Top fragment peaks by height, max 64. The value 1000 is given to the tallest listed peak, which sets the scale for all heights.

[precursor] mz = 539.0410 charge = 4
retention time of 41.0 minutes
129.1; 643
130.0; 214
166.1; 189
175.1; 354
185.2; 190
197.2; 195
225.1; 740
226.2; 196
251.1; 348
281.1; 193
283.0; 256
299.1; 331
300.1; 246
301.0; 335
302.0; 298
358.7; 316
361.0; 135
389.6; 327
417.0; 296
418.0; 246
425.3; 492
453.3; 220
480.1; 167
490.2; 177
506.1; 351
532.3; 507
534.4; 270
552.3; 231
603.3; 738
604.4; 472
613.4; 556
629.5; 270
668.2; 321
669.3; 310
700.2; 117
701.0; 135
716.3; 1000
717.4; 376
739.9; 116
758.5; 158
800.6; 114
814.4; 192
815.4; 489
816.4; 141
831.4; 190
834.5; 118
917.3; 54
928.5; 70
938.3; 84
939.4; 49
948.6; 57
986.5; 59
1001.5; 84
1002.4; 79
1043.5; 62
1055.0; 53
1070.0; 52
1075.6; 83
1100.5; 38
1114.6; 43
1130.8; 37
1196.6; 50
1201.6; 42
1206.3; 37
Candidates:
#1 HSPMVSKETLDIVLANKDR - possible
#2 HSPMVSKETLDLVLANKDR - possible
These differ only by I and L, which have the same mass.
Peaks accounted for (best match): 175.1 y1; 225.1 b2; 358.7 y6++; 453.3 b4; 480.1 b13+++; 490.2 b9-H2O++; 532.3 y4; 552.3 b5; 603.3 y5; 613.4 b11++; 629.5 y11++; 716.3 y6; 717.4 y6 isotope; 815.4 y7; 816.4 y7 isotope; 928.5 y8; 1043.5 y9

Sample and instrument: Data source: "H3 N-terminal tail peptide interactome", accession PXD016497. The sample was obtained from Xenopus laevis. Sample details: material: egg extract; extract: biotinylated H3.3 N-terminal tail peptide pull-down, streptavidin beads. Digestion: trypsin. Instrument: Orbitrap Fusion (fragmentation by HCD). MS2 resolution: low (0.5 m/z tolerance).